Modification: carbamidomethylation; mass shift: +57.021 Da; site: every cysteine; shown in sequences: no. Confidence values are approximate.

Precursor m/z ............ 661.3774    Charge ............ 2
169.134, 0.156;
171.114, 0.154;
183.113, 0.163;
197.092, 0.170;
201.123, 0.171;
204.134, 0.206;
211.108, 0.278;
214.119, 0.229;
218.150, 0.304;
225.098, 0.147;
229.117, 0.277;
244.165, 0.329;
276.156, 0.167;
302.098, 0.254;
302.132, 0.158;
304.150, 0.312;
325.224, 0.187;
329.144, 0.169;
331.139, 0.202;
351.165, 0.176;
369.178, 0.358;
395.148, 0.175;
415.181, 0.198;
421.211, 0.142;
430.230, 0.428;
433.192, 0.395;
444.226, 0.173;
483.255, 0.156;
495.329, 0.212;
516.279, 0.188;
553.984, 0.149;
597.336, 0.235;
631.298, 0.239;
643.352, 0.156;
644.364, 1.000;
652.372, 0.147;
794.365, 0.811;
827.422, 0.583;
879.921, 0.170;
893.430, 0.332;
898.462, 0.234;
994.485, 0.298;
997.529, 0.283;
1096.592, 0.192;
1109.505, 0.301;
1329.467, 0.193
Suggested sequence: KPVVAPSVNPEGK
Assignment confidence: 0.99
PTMs: none; Calculated mass: 1320.7402 Da; Matched intensity: 24%; Cleavages seen: 8 of 12; Taxon: Aquifex aeolicus; Precursor neutral mass: 1320.740 Da; Stretches of unproven order: P6-S7, V8-N9, P10-E11, G12-K13
Ion assignments:
* 204.134 = y2
* 325.224 = b3
* 430.230 = y4
* 495.329 = b5
* 597.336 = y12^2
* 643.352 = y6
* 652.372 = parent-18^2
* 827.422 = y8
* 898.462 = y9
* 997.529 = y10
* 1096.592 = y11

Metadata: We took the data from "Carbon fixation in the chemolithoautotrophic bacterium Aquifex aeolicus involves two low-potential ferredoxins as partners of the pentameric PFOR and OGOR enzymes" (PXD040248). Taxonomy: Aquifex aeolicus. Experimental condition: strain: VF5; material: cells; medium: SME mineral medium with thiosulfate under H2/CO2; time: late exponential phase; extract: total protein extract (5% SDS), S-Trap digestion. The proteins had been digested by trypsin. Instrument used: Q Exactive. Fragmentation used: HCD.